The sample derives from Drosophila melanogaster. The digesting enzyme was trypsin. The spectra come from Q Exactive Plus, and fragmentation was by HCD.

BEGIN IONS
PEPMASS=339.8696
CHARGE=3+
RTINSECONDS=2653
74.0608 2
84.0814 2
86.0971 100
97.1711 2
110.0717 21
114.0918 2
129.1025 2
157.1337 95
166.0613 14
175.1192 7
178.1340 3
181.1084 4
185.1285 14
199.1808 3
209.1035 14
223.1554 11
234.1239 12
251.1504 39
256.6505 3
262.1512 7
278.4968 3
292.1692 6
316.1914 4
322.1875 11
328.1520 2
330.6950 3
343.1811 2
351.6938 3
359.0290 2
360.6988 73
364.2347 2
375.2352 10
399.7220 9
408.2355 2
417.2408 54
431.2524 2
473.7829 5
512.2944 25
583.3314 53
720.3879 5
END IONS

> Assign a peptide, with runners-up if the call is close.
1. AILHAHLSR (confidence 99%)

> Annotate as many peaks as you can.
86.10,immonium L/I
157.13,a2+
360.70,y6++
417.24,y7++
583.33,y5+
251.15,int. LH
512.29,y4+
110.07,immonium H
185.13,b2+
209.10,int. HA
223.16,int. LH-CO
322.19,b6++
375.24,y3+
175.12,y1+
262.15,y2+
292.17,y5++
473.78,y8++
720.39,y6+
181.11,int. HA-CO
316.19,y8+++
256.65,y4++
278.50,y7+++
351.69,y6-H2O++
364.23,int. ILH
408.24,y7-H2O++